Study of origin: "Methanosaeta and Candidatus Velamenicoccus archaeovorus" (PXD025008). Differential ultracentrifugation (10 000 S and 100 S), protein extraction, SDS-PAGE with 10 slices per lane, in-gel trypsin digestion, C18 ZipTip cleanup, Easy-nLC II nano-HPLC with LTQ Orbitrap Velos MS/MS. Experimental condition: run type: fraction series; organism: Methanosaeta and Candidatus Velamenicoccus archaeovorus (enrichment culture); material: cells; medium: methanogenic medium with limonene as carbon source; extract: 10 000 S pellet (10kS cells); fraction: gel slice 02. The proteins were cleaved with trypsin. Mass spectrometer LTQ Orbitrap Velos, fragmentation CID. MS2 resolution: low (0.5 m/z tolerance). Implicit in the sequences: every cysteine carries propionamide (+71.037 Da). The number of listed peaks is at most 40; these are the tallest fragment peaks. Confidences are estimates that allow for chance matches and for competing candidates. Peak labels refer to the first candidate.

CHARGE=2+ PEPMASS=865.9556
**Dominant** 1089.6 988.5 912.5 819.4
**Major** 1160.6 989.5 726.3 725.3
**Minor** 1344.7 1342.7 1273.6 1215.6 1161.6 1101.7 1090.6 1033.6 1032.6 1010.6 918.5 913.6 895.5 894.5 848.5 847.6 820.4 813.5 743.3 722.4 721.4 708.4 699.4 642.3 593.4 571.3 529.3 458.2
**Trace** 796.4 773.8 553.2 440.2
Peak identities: y5 at 593.4, y6 +E at 722.4, y7 +P at 819.4, y8 +V at 918.5, y9 +N at 1032.6, y10 +G at 1089.6, y11 +A at 1160.6, y12 +I at 1273.6, y13 +A at 1344.7, y15²⁺ +SD at 773.8, b5 at 458.2, b6 +I at 571.3, b7 +A at 642.3, b8 +G at 699.4, b9 +N at 813.5, b10 +V at 912.5, b14 at 1342.7, y14-H2O²⁺ at 721.4, b5-H2O at 440.2, b6-H2O at 553.2, b9-NH3 at 796.4, b10-H2O at 894.5, b10-NH3 at 895.5, y7 M+1 at 820.4, b10 M+1 at 913.6, y9 M+1 at 1033.6, y10 M+1 at 1090.6, y11 M+1 at 1161.6
Best match: AISDAIAGNVPEGFELK, probability 0.90
PTMs: none | Chemical formula: C77H123N19O26 | Theoretical neutral mass: 1729.8887 Da | Error: +4.6 ppm | Backbone bonds with an ion: 11 of 16 | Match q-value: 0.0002 | Observed mass: 1729.897 Da | Residues whose order the peaks leave open: A1-I2, S3-D4, G13-F14, E15-K17